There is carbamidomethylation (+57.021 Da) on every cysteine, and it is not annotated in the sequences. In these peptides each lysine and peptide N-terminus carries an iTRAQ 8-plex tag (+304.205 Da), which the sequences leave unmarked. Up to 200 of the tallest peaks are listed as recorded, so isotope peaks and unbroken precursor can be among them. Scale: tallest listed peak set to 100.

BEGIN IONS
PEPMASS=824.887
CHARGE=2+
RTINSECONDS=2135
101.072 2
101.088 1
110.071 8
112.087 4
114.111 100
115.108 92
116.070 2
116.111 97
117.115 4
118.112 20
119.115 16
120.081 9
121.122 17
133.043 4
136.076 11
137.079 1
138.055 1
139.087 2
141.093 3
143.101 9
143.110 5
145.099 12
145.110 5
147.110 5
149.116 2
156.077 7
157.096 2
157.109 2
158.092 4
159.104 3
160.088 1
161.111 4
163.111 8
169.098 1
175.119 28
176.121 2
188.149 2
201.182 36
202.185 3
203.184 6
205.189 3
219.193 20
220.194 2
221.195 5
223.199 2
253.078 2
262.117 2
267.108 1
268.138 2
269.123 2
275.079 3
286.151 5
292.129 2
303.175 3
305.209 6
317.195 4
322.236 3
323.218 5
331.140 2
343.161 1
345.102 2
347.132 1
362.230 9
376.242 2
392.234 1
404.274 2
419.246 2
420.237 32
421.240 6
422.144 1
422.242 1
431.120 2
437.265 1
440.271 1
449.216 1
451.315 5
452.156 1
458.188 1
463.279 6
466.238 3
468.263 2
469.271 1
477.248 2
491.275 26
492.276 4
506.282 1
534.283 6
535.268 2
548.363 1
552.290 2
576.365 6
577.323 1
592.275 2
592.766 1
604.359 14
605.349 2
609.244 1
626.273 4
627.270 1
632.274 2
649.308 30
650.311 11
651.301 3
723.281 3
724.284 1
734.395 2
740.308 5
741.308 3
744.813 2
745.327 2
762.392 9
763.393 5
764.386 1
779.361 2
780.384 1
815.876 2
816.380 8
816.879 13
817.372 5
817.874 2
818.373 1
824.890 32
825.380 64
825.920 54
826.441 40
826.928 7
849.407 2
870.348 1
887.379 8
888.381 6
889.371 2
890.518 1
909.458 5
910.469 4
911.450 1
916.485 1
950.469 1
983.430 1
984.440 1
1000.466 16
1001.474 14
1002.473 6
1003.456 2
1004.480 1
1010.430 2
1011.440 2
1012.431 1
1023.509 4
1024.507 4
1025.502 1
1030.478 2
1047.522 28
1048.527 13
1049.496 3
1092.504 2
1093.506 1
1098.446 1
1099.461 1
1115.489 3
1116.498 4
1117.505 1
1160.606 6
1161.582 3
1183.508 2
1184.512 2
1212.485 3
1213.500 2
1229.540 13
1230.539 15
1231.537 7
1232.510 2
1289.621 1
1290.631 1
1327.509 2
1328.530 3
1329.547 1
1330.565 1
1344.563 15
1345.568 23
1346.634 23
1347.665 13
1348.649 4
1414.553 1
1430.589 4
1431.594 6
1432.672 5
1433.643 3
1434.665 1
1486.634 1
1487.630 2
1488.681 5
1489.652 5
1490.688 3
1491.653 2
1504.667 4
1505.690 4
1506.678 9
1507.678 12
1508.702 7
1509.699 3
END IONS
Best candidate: DNDIFNCYQR
ID confidence: near certain, 99%
Mods: only the fixed ones | Share of listed intensity explained: 49% | Cleavages seen: 9 of 9 | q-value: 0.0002 | Protein match: Glutathione S-transferase 3, mitochondrial (C7M84_002337, A0A3R7QUP5) | Precursor neutral mass: 1647.759 Da
What each peak is: 101.072 is Q immonium; 112.087 is R-NH3 immonium; 114.111 is reporter ion; 115.108 is reporter ion; 116.111 is reporter ion; 117.115 is reporter ion; 118.112 is reporter ion; 119.115 is reporter ion; 121.122 is reporter ion; 133.043 is C(cam) immonium; 136.076 is Y immonium; 137.079 is Y immonium isotope; 157.109 is y1-H2O; 158.092 is y1-NH3; 175.119 is y1; 176.121 is y1 isotope; 286.151 is y2-NH3; 303.175 is y2; 343.161 is int(NDI); 420.237 is b1; 421.240 is b1 isotope; 422.242 is b1 2nd isotope; 449.216 is y3-NH3; 452.156 is int(CYQ); 466.238 is y3; 506.282 is a2; 534.283 is b2; 609.244 is y4-NH3; 626.273 is y4; 632.274 is b3-NH3; 649.308 is b3; 650.311 is b3 isotope; 723.281 is y5-NH3; 724.284 is y5-NH3 isotope; 734.395 is a4; 740.308 is y5; 741.308 is y5 isotope; 762.392 is b4; 763.393 is b4 isotope; 815.876 is precursor-H2O 2+; 816.380 is precursor-NH3 2+; 816.879 is precursor-NH3 2+ isotope; 824.890 is precursor 2+; 870.348 is y6-NH3; 887.379 is y6; 888.381 is y6 isotope; 909.458 is b5; 910.469 is b5 isotope; 983.430 is y7-NH3; 984.440 is y7-NH3 isotope; 1000.466 is y7; 1001.474 is y7 isotope; 1002.473 is y7 2nd isotope; 1023.509 is b6; 1024.507 is b6 isotope; 1025.502 is b6 2nd isotope; 1098.446 is y8-NH3; 1115.489 is y8; 1116.498 is y8 isotope; 1117.505 is y8 2nd isotope; 1212.485 is y9-NH3; 1229.540 is y9; 1230.539 is y9 isotope; 1231.537 is y9 2nd isotope

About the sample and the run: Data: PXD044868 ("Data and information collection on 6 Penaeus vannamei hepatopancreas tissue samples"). The origin of the sample is Penaeus vannamei. Sample details: material: hepatopancreas; treatment: white spot syndrome virus infection; time: 12 h post infection. The peptides come from proteins digested with trypsin. Spectra were acquired on Q Exactive HF.